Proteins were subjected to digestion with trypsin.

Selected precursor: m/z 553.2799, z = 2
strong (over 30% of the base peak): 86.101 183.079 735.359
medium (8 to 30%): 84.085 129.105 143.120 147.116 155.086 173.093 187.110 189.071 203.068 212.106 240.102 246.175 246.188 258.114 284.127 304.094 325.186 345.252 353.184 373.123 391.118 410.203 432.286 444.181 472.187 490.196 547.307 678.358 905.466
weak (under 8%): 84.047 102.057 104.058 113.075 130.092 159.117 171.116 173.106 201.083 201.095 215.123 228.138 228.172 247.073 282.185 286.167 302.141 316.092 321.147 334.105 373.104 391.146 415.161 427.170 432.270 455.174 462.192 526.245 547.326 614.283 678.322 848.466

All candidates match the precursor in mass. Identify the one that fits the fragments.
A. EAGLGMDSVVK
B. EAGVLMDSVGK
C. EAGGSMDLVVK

A. Matched b and y fragment ions: 8 for A, 3 for B and 4 for C.

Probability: 99%
Annotation: y3 (345.25), y4 (432.29), y5 (547.31), y6 (678.36), y7 (735.36), y8 (848.47), y9 (905.47), b2 (201.08), y2-H2O (228.17), b2-H2O (183.08), b3-H2O (240.10), b4-H2O (353.18), b5-H2O (410.20), a2 (173.09), internal-GMD (304.09), internal-MDS (334.11)